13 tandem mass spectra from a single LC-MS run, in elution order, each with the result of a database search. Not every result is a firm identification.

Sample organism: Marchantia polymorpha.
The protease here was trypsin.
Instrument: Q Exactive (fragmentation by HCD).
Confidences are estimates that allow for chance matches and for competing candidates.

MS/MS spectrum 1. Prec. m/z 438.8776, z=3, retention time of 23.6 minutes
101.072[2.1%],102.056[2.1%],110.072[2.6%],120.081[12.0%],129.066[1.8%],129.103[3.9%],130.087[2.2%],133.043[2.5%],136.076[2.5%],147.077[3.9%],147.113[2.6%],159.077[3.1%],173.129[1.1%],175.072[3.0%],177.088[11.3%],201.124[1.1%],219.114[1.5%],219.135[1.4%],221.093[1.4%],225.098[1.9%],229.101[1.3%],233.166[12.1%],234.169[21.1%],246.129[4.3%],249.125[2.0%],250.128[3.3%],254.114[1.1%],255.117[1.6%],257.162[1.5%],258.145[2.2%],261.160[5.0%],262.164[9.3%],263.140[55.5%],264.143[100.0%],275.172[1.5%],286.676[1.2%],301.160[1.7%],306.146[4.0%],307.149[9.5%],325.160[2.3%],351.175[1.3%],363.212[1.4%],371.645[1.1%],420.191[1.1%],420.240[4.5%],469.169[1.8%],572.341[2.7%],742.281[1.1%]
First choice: C(+57.02)LSHEDPSIQK as its M+1 isotope
Estimated confidence: toss-up
Runners-up: none found
Precursor neutral mass: 1313.611 Da (M+1 peak)
Peaks accounted for: 246.13 [a2+]; 129.10 [y1-H2O+]; 572.34 [y5+]; 110.07 [H immonium]; 147.11 [y1+]; 133.04 [a1+]; 258.15 [y2-NH3+]; 130.09 [y1-NH3+]; 101.07 [Q immonium]; 102.06 [E immonium]; 275.17 [y2+]; 257.16 [y2-H2O+]; 286.68 [y5++]; 371.65 [b6++]; 742.28 [b6+]

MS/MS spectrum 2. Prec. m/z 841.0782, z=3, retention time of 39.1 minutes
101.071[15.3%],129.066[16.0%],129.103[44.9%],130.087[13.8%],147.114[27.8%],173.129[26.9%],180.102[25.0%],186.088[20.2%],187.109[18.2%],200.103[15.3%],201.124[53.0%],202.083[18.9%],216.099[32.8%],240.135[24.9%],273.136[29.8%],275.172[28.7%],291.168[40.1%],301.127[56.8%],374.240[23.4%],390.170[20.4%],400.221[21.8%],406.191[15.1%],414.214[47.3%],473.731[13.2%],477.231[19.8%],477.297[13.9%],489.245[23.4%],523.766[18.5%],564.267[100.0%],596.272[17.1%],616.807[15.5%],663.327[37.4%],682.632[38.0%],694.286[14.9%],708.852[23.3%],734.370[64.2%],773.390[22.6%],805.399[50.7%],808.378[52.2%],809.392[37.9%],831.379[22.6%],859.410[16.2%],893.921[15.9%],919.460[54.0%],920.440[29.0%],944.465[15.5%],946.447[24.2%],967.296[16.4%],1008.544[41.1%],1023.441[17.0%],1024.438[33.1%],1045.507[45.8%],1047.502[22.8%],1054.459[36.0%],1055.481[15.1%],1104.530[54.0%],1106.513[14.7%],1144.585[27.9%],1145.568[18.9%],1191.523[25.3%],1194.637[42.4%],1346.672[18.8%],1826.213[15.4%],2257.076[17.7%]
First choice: VTGAASSKDEVVSNAGQNAAVSADGSK as its M+1 isotope
Estimated confidence: near certain
Runners-up: none found
Matched intensity: 53%
Precursor neutral mass: 2520.213 Da (M+1 peak)
Peaks accounted for: 564.27 [y6+]; 734.37 [y8+]; 919.46 [y10+]; 1104.53 [y12+]; 201.12 [b2+]; 805.40 [y9+]; 1045.51 [b11+]; 129.10 [y1-H2O+]; 291.17 [y3+]; 663.33 [y7+]; 920.44 [b20-H2O++]; 1144.59 [b12+]; 147.11 [y1+]; 173.13 [a2+]; 240.14 [b3-H2O+]; 946.45 [b10+]; 708.85 [b15++]; 1047.50 [y11+]; 400.22 [b5+]; 186.09 [internal-NA]; 477.23 [y5+]; 202.08 [internal-SN]; 187.11 [internal-VS]; 129.07 [internal-GA]; 893.92 [b19++]; 101.07 [Q immonium]; 200.10 [internal-GAA]; 406.19 [y4+]; 1106.51 [b24-H2O++]; 130.09 [y1-NH3+]; 473.73 [b10++]

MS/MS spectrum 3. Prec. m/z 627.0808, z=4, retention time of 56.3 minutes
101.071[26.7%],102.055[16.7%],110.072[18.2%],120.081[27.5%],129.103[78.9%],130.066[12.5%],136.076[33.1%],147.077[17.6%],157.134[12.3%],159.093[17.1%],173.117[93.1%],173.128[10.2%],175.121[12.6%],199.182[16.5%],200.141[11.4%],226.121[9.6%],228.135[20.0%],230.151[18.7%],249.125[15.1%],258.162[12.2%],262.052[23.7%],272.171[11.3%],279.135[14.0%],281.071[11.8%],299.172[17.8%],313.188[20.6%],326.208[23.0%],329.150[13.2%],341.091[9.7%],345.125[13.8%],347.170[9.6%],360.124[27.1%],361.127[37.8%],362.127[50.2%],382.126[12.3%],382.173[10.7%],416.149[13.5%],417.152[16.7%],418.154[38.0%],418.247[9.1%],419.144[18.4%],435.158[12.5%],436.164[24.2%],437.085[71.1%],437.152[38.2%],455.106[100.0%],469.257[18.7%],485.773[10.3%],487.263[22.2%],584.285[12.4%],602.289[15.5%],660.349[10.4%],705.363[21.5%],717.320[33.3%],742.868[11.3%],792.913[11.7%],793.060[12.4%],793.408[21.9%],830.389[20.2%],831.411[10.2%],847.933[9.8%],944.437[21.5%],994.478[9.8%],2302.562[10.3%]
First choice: KWVIEHQVGNKQLNIDDTNPR as its M+1 isotope
Estimated confidence: very likely
Runners-up: none found
Matched intensity: 20%
Source protein: C-CAP/cofactor C-like domain-containing protein (AXG93_613s1030, A0A176VNS2)
Precursor neutral mass: 2504.294 Da (M+1 peak)
Peaks accounted for: 717.32 [y6+]; 101.07 [Q immonium]; 487.26 [y4+]; 705.36 [y12-H2O++]; 944.44 [y8+]; 830.39 [y7+]; 469.26 [y4-H2O+]; 110.07 [H immonium]; 159.09 [W immonium]; 102.06 [E immonium]; 602.29 [y5+]; 175.12 [y1+]; 584.29 [y5-H2O+]; 272.17 [y2+]; 742.87 [y13++]; 847.93 [y15-NH3++]

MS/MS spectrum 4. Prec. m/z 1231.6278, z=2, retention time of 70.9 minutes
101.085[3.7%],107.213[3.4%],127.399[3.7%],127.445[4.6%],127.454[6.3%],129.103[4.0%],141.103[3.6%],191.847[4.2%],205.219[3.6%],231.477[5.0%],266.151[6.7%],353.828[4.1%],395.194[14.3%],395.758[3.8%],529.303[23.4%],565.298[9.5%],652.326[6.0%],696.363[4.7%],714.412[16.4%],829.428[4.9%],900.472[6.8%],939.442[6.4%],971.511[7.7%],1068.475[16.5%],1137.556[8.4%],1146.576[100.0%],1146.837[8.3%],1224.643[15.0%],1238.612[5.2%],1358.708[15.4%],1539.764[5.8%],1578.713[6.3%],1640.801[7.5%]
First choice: VAPPAEGSITGEEPGVAADGKPAAGTL
Estimated confidence: very likely
Runners-up: none found
Matched intensity: 67%
Precursor neutral mass: 2461.241 Da
Peaks accounted for: 1146.58 [y25++]; 529.30 [y6+]; 714.41 [y8+]; 1224.64 [y14+]; 395.19 [internal-PPAE]; 565.30 [b6+]; 1137.56 [y25-H2O++]; 971.51 [y11+]; 1640.80 [y18+]; 900.47 [y10+]; 266.15 [internal-APP]; 1539.76 [y17+]; 1238.61 [b13+]; 829.43 [y9+]

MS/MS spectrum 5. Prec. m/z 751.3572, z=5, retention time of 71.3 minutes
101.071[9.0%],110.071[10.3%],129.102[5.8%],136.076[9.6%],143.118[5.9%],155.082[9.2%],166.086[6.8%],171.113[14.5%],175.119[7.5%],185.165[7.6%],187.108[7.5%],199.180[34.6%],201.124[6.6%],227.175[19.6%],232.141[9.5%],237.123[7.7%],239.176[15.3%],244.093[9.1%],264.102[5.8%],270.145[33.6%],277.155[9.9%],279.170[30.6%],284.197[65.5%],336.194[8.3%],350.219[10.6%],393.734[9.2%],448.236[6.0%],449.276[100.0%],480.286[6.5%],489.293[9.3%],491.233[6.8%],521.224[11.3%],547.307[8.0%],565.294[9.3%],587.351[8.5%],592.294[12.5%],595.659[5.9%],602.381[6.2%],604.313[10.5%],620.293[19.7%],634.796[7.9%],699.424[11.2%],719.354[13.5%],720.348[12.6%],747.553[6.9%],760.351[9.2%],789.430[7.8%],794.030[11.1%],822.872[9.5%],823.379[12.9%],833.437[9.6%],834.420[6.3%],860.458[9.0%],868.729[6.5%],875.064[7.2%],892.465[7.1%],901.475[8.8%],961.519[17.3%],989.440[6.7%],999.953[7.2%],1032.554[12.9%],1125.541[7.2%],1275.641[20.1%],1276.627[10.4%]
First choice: SDISVDTASRPERDDPSGLHDAGVGSPMDSPIWKR as its M+2 isotope
Estimated confidence: very likely
Runners-up: none found
Matched intensity: 14%
Source protein: Uncharacterized protein (Mp_4g05140, A0AAF6B6J3)
Precursor neutral mass: 3751.750 Da (M+2 peak)
Peaks accounted for: 823.38 [b15++ isotope]; 699.42 [y5+]; 350.22 [y5++]; 110.07 [H immonium]; 822.87 [b15++]; 565.29 [y9++]; 489.29 [y3+]; 393.73 [y6++]; 901.48 [y7+]; 175.12 [y1+]; 999.95 [b19++]; 747.55 [precursor-NH3^5]; 602.38 [y4+]

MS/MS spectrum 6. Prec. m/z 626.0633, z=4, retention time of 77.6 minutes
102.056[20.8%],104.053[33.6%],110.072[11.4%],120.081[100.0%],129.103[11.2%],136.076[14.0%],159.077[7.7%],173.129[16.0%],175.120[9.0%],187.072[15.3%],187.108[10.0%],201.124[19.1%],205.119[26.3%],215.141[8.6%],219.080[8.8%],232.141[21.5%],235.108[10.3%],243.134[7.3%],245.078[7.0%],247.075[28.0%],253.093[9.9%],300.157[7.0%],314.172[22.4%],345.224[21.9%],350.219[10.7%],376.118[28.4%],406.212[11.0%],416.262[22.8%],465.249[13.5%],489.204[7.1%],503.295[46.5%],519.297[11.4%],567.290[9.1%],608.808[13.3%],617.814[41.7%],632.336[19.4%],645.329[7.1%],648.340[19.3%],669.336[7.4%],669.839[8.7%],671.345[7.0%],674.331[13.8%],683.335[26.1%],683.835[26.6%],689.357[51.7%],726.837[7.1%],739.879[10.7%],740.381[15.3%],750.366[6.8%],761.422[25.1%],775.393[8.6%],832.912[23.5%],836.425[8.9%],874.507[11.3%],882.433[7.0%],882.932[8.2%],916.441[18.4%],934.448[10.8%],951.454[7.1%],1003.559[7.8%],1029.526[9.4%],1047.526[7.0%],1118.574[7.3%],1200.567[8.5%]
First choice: VLHDPVRNSDTMIADFGESAIGR as its M+1 isotope
Estimated confidence: near certain
Runners-up: none found
Matched intensity: 61%
Source protein: Alkaline/neutral invertase (AXG93_2528s2080, A0A176WNW2)
Precursor neutral mass: 2500.224 Da (M+1 peak)
Peaks accounted for: 120.08 [F immonium]; 689.36 [y7+]; 503.30 [y5+]; 617.81 [b11++]; 104.05 [M immonium]; 683.84 [b12++ isotope]; 683.34 [b12++]; 832.91 [b15++]; 416.26 [y4+]; 345.22 [y3+]; 232.14 [y2+]; 102.06 [E immonium]; 632.34 [y6+]; 187.07 [internal-AD]; 740.38 [b13++ isotope]; 674.33 [b12-H2O++]; 465.25 [b4+]; 608.81 [b11-H2O++]; 110.07 [H immonium]; 350.22 [b3+]; 739.88 [b13++]; 253.09 [internal-HD]; 567.29 [b10++]; 175.12 [y1+]; 836.43 [y8+]; 775.39 [b14++]; 159.08 [internal-SA]; 669.34 [internal-PVRNSD]; 951.45 [y9+]; 671.35 [y7-H2O+]; 300.16 [internal-IAD]

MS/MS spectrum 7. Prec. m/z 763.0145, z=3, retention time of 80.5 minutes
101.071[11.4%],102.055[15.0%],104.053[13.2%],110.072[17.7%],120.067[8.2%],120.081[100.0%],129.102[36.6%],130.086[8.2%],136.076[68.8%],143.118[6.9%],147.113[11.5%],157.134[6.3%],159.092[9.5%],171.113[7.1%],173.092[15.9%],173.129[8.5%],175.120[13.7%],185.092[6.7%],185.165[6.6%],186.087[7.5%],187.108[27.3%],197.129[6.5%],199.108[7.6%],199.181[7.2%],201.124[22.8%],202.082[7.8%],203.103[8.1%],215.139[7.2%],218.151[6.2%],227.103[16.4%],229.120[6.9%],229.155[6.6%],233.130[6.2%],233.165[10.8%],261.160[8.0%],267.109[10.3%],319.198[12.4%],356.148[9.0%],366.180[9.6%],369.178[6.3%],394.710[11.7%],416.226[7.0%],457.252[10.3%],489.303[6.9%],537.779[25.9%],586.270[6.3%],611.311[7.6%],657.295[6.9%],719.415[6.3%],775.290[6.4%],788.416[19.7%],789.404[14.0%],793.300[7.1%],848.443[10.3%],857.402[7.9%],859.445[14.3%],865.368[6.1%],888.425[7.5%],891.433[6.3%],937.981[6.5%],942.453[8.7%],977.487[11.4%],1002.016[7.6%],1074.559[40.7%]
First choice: QSMSTEEASNFPEEMVAVTAK as its M+1 isotope
Estimated confidence: near certain
Runners-up: none found
Matched intensity: 45%
Precursor neutral mass: 2286.022 Da (M+1 peak)
Peaks accounted for: 120.08 [F immonium]; 1074.56 [y10+]; 129.10 [y1-H2O+]; 537.78 [y10++]; 201.12 [y2-NH3+]; 102.06 [E immonium]; 104.05 [M immonium]; 319.20 [y3+]; 147.11 [y1+]; 101.07 [a1+]; 977.49 [y9+]; 848.44 [y8+]; 356.15 [internal-PEE]; 130.09 [y1-NH3+]; 611.31 [y11++]; 793.30 [b7+]; 416.23 [y8-NH3++]; 657.30 [internal-PEEMVA]; 489.30 [y5+]; 775.29 [b7-H2O+]; 719.42 [y7+]; 218.15 [y2+]

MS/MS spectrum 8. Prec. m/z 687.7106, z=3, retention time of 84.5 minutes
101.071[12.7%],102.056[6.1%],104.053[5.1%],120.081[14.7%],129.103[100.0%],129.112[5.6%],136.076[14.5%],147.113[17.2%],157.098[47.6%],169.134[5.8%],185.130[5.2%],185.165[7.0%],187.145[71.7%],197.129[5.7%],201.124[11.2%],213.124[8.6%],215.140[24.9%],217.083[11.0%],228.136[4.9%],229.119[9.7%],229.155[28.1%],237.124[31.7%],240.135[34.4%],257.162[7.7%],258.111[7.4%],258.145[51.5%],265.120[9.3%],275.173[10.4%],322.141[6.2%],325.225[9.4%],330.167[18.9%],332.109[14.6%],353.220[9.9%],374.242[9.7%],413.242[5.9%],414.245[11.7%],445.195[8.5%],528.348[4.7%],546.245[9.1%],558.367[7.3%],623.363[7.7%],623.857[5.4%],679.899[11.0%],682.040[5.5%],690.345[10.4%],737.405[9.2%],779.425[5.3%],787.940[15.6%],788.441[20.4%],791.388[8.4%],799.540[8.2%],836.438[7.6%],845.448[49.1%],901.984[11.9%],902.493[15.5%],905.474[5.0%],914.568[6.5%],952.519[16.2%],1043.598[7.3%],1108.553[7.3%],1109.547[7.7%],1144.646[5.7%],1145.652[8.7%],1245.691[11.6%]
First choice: GVTLDTDLTTEDLKALVQK as its M+1 isotope
Estimated confidence: near certain
Runners-up: none found
Matched intensity: 75%
Precursor neutral mass: 2060.110 Da (M+1 peak)
Peaks accounted for: 129.10 [a2+]; 187.15 [internal-TL-CO]; 258.15 [b3+]; 845.45 [y15++]; 157.10 [b2+]; 240.14 [b3-H2O+]; 215.14 [internal-TL]; 788.44 [y14++ isotope]; 330.17 [internal-TLD]; 147.11 [y1+]; 952.52 [y17++]; 787.94 [y14++]; 902.49 [y16++ isotope]; 332.11 [internal-DTD]; 101.07 [Q immonium]; 901.98 [y16++]; 1245.69 [y11+]; 201.12 [internal-VT]; 217.08 [internal-DT]; 679.90 [y12++]; 275.17 [y2+]; 353.22 [b4-H2O+]; 229.12 [internal-LD]; 374.24 [y3+]; 737.41 [y13++]; 1145.65 [y10+ isotope]; 445.20 [internal-LDTD]; 799.54 [y7+]; 623.36 [y11++]; 257.16 [y2-H2O+]; 836.44 [y15-H2O++]; 558.37 [y5+]; 1043.60 [y9+]; 914.57 [y8+]; 102.06 [E immonium]; 197.13 [internal-TL-H2O]; 1144.65 [y10+]; 779.43 [y14-NH3++]; 185.13 [internal-AL]; 228.14 [internal-VQ]

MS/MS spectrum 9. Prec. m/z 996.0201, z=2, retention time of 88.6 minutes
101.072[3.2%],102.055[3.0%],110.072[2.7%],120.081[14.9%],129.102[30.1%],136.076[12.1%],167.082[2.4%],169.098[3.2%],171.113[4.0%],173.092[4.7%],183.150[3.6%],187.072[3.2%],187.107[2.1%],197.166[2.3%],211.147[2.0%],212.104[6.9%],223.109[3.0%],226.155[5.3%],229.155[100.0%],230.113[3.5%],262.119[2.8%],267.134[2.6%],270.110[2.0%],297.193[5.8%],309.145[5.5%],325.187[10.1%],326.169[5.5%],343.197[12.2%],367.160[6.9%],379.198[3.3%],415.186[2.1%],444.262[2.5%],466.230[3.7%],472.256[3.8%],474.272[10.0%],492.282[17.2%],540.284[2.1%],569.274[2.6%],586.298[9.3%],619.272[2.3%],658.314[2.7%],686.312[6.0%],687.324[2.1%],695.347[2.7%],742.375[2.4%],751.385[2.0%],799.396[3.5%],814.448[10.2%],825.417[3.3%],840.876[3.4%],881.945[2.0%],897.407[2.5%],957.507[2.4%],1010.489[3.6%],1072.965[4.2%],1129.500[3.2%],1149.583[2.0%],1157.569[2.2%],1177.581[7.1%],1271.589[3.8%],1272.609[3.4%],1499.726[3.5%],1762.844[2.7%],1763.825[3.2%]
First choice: SYKLPPGDVGYPGGIFNPL
Estimated confidence: very likely
Runners-up: none found
Matched intensity: 62%
Source protein: Chlorophyll a-b binding protein, chloroplastic (AXG93_1440s1100, A0A176W1W6)
Precursor neutral mass: 1990.026 Da
Peaks accounted for: 229.16 [y2+]; 492.28 [b4+]; 120.08 [F immonium]; 343.20 [y3+]; 136.08 [Y immonium]; 814.45 [y8+]; 325.19 [y3-H2O+]; 474.27 [b4-H2O+]; 586.30 [internal-PGGIFN]; 1177.58 [b11+]; 212.10 [internal-NP]; 367.16 [internal-PPGD]; 326.17 [y3-NH3+]; 171.11 [internal-GI]; 472.26 [y4-H2O+]; 466.23 [internal-PPGDV]; 379.20 [b3+]; 223.11 [a2+]; 262.12 [internal-FN]; 957.51 [b9+]; 742.38 [b15-H2O++]; 881.95 [b17++]; 751.39 [b15++]; 270.11 [internal-PGD]

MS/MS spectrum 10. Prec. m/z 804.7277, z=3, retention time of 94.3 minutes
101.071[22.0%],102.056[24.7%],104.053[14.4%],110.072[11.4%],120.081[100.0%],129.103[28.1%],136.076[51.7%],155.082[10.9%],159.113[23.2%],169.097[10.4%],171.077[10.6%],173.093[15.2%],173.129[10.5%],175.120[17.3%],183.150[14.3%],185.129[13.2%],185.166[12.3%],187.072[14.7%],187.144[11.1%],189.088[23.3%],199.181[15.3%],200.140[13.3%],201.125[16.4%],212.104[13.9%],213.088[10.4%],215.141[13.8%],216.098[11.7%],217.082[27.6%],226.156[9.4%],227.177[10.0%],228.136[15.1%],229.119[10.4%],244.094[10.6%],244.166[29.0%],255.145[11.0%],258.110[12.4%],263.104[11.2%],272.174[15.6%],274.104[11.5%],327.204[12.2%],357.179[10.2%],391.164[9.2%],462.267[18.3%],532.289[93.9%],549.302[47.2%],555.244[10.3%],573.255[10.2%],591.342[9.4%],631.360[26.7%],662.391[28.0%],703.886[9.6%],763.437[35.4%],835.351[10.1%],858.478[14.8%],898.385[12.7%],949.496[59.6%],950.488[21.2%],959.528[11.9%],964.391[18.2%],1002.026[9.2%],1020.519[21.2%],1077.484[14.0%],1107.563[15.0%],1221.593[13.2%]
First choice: SEGAEVDFEILNSAGETISSSLR as its M+1 isotope
Estimated confidence: near certain
Runners-up: none found
Matched intensity: 43%
Precursor neutral mass: 2411.161 Da (M+1 peak)
Peaks accounted for: 120.08 [F immonium]; 949.50 [y9+]; 549.30 [y5+]; 763.44 [y7+]; 662.39 [y6+]; 217.08 [b2+]; 102.06 [E immonium]; 189.09 [a2+]; 1020.52 [y10+]; 462.27 [y4+]; 964.39 [b9+]; 175.12 [y1+]; 1107.56 [y11+]; 1077.48 [b10+]; 1221.59 [y12+]; 258.11 [internal-EGA]; 216.10 [internal-SAG]; 274.10 [b3+]; 555.24 [b6-H2O+]; 573.26 [b6+]; 357.18 [internal-GAEV]; 835.35 [b8+]

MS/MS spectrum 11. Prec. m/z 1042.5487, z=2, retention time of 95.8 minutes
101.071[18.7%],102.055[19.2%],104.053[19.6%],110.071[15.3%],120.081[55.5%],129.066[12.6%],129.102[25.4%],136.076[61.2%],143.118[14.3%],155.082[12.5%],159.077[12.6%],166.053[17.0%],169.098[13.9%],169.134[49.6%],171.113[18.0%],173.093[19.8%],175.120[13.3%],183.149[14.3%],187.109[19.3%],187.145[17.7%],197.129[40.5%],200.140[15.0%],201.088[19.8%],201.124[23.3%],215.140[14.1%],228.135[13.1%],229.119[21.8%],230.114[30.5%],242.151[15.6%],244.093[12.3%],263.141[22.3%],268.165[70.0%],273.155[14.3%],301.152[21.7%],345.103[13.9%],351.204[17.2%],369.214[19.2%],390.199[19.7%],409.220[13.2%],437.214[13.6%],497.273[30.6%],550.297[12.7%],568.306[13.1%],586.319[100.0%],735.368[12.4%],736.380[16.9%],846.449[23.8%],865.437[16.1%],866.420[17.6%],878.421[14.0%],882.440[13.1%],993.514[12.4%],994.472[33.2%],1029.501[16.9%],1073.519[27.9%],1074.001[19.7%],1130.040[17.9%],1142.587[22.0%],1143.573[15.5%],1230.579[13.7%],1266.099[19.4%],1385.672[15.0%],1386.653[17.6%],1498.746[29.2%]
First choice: EHGLLGGFAFIGEGIPVATGAA
Estimated confidence: very likely
Runners-up: none found
Matched intensity: 36%
Source protein: Pyruvate dehydrogenase E1 component subunit alpha (AXG93_1052s1020, A0A176VU04)
Precursor neutral mass: 2083.083 Da
Peaks accounted for: 586.32 [y7+]; 268.17 [internal-GIP]; 120.08 [F immonium]; 230.11 [internal-ATG]; 1498.75 [b15+]; 1142.59 [b11+]; 301.15 [y4-H2O+]; 390.20 [y5+]; 102.06 [a1+]; 1029.50 [b10+]; 110.07 [H immonium]; 1385.67 [b14+]; 437.21 [b4+]; 409.22 [a4+]; 228.14 [internal-LGG]; 568.31 [y7-H2O+]; 882.44 [b9+]; 550.30 [b5+]; 244.09 [internal-GEG]

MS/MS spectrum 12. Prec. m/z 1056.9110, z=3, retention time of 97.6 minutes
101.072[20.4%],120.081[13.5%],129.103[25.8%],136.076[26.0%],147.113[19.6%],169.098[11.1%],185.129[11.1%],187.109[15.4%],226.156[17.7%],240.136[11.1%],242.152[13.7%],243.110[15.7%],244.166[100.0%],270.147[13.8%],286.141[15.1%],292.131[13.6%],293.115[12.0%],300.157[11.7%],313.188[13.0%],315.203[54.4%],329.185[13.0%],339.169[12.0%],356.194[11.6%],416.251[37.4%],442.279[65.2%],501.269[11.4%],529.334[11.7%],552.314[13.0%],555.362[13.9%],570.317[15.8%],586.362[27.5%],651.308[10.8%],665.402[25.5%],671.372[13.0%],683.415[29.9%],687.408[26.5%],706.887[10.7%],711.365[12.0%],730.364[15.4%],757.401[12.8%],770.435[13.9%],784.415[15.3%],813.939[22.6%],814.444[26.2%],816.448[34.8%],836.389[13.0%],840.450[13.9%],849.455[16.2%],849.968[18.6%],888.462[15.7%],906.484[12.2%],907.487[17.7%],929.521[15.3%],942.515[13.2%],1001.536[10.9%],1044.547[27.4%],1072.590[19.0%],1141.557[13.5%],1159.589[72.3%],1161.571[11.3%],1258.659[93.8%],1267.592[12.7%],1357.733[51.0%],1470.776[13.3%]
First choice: EKQLAISTALQSAAVDALVVDDLETGLTAPK as its M+1 isotope
Estimated confidence: near certain
Runners-up: none found
Matched intensity: 71%
Precursor neutral mass: 3167.711 Da (M+1 peak)
Peaks accounted for: 244.17 [y2+]; 1258.66 [y12+]; 1159.59 [y11+]; 315.20 [y3+]; 1357.73 [y13+]; 416.25 [y4+]; 816.45 [y8+]; 683.42 [b6+]; 586.36 [y6+]; 1044.55 [y10+]; 687.41 [y7+]; 814.44 [b16++ isotope]; 129.10 [y1-H2O+]; 665.40 [b6-H2O+]; 813.94 [b16++]; 101.07 [Q immonium]; 147.11 [y1+]; 226.16 [y2-H2O+]; 849.46 [b17++]; 570.32 [b5+]; 929.52 [y9+]; 286.14 [internal-AVD]; 840.45 [b17-H2O++]; 770.44 [b7+]; 270.15 [internal-TAP]; 242.15 [internal-QL]; 1141.56 [y11-H2O+]; 1470.78 [y14+]; 942.52 [b9+]; 313.19 [internal-QLA]; 552.31 [b5-H2O+]; 329.19 [internal-LQS]; 671.37 [b13++]; 300.16 [internal-DAL]; 529.33 [y5+]; 185.13 [internal-LA]; 240.14 [b2-H2O+]; 169.10 [internal-AP]; 706.89 [b14++]

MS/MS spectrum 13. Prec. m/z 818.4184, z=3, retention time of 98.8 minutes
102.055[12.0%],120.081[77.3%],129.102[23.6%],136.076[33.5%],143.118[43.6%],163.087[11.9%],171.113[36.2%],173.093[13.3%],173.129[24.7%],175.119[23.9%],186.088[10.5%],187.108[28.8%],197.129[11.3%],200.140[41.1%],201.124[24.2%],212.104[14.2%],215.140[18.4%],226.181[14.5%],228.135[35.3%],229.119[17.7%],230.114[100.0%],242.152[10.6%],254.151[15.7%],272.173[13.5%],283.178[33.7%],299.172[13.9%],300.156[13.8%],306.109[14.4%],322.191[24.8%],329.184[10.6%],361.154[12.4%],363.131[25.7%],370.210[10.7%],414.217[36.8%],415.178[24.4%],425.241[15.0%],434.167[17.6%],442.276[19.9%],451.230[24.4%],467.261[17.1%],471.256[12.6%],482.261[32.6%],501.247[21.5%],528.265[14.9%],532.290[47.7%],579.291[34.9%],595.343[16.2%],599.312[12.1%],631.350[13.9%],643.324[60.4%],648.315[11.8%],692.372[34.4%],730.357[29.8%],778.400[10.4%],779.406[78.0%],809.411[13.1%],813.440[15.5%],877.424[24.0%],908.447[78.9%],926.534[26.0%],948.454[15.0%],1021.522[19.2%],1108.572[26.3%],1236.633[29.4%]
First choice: GLEDIANLYNLGASLESIQEFR as its M+1 isotope
Estimated confidence: near certain
Runners-up: none found
Matched intensity: 42%
Precursor neutral mass: 2452.233 Da (M+1 peak)
Peaks accounted for: 908.45 [y7+]; 779.41 [y6+]; 120.08 [F immonium]; 143.12 [a2+]; 171.11 [b2+]; 579.29 [y4+]; 692.37 [y5+]; 136.08 [Y immonium]; 1236.63 [y11+]; 1108.57 [y9+]; 322.19 [y2+]; 451.23 [y3+]; 415.18 [b4+]; 175.12 [y1+]; 1021.52 [y8+]; 528.27 [b5+]; 299.17 [internal-IAN]; 300.16 [b3+]; 809.41 [b8-NH3+]; 599.31 [b6+]; 102.06 [E immonium]; 242.15 [internal-LGA]; 329.18 [internal-SIQ]